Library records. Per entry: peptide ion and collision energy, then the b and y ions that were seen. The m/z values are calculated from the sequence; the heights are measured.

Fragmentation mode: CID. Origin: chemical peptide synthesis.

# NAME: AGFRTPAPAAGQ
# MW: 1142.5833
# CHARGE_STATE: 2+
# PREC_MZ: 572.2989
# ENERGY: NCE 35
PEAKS
204.098; 10 y(2)
275.135; 6 y(3)
276.134; 2 b(3)
315.672; 2 b(6) 2+
346.172; 2 y(4)
351.190; 1 b(7) 2+
399.716; 3 b(8) 2+
432.235; 10 b(4)
435.235; 5 b(9) 2+
443.225; 99 y(5)
470.754; 32 b(10) 2+
499.264; 38 b(11) 2+
508.270; 12 y(10) 2+
514.262; 9 y(6)
533.283; 26 b(5)
536.780; 13 y(11) 2+
611.315; 19 y(7)
630.336; 1 b(6)
701.373; 100 b(7)
712.362; 6 y(8)
798.426; 3 b(8)
868.464; 4 y(9)
869.463; 28 b(9)
940.500; 49 b(10)
997.521; 20 b(11)
1015.532; 1 y(10)

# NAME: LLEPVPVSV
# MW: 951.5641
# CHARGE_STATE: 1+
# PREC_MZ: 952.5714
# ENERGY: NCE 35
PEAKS
356.218; 3 b(3)
401.239; 88 y(4)
453.271; 2 b(4)
500.308; 1 y(5)
552.339; 58 b(5)
597.361; 100 y(6)
649.392; 4 b(6)
726.403; 16 y(7)
748.460; 69 b(7)
835.492; 28 b(8)

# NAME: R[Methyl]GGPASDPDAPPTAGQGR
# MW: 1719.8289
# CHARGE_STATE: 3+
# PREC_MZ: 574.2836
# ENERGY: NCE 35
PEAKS
232.140; 1 y(2)
343.683; 1 y(7) 2+
392.209; 100 y(8) 2+
417.220; 6 y(4)
427.728; 8 y(9) 2+
434.201; 3 b(9) 2+
453.257; 2 b(5)
469.720; 36 b(10) 2+
488.258; 3 y(5)
518.246; 11 b(11) 2+
533.767; 12 y(11) 2+
566.773; 5 b(12) 2+
591.281; 1 y(12) 2+
617.297; 2 b(13) 2+
634.797; 1 y(13) 2+
652.815; 6 b(14) 2+
655.316; 9 b(7)
686.358; 9 y(7)
745.355; 3 b(16) 2+
773.866; 1 b(17) 2+
783.411; 21 y(8)
867.396; 4 b(9)
938.433; 44 b(10)

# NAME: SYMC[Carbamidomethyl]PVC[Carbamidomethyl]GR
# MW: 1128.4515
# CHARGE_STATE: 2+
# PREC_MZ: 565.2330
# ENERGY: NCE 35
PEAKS
175.119; 3 y(1)
232.140; 6 y(2)
246.123; 2 y(4) 2+
251.103; 18 b(2)
294.650; 1 y(5) 2+
374.665; 9 y(6) 2+
382.143; 16 b(3)
392.171; 9 y(3)
440.185; 78 y(7) 2+
491.239; 6 y(4)
521.717; 14 y(8) 2+
542.174; 52 b(4)
588.292; 100 y(5)
639.227; 4 b(5)
738.295; 7 b(6)
748.323; 53 y(6)
879.363; 33 y(7)
898.326; 5 b(7)
955.347; 4 b(8)